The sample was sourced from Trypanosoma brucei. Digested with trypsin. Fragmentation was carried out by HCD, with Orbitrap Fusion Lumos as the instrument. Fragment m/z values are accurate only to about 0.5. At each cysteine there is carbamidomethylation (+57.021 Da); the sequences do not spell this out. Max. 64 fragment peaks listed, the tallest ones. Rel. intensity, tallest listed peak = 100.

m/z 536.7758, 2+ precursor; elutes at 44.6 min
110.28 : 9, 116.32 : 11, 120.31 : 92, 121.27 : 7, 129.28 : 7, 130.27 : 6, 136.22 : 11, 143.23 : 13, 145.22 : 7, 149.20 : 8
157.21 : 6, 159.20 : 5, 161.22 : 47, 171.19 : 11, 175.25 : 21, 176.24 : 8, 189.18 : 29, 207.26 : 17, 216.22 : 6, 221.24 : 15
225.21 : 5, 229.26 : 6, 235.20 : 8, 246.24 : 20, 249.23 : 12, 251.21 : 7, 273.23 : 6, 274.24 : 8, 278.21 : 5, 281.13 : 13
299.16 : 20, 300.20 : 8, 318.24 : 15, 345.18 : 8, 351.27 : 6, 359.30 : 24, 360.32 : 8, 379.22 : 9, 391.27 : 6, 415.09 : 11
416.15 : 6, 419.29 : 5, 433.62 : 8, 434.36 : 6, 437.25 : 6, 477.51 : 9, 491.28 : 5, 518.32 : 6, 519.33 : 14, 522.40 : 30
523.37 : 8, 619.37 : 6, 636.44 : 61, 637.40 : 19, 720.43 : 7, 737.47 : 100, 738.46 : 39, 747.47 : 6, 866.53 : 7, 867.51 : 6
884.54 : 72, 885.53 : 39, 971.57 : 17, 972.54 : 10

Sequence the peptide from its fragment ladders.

At charge 2+, a precursor m/z of 536.7758 gives a neutral mass of 1071.537 Da.

y ladder as read from the C-terminus, with water plus a proton (19.018) as the base:
y1 175.25: +156.23 = R
y2 246.24: +70.99 = A
y3 359.30: +113.06 = L/I
y4 522.40: +163.10 = Y
y5 636.44: +114.04 = N
y6 737.47: +101.03 = T
y7 884.54: +147.07 = F
y8 971.57: +87.03 = S
From the last y ion to the whole peptide (MH+): 100.97 = T

The b series is read from the N-terminus and starts from a proton (1.007):
b2 189.18: +188.17 = a gap that fits G + M, or S + T (order open)
b4 437.25: +248.07 = a gap that fits F + T, or M(+15.99) + T (order open)

So the match is TSFTNYLAR, and its mass works out to 1071.535 Da. The mass differences alone cannot distinguish L from I.

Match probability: 99%
Labelled peaks:
imm(F)	120.31
imm(Y)	136.22
y1-H2O	157.21
a2	161.22
b2-H2O	171.19
y1	175.25
b2	189.18
y2-NH3	229.26
y2	246.24
b3-H2O	318.24
y3	359.30
y3 isotope	360.32
b4-H2O	419.29
b4	437.25
y8-H2O++	477.51
y4	522.40
y4 isotope	523.37
y5-NH3	619.37
y5	636.44
y5 isotope	637.40
y6-NH3	720.43
y6	737.47
y6 isotope	738.46
y7-H2O	866.53
y7	884.54
y7 isotope	885.53
y8	971.57
y8 isotope	972.54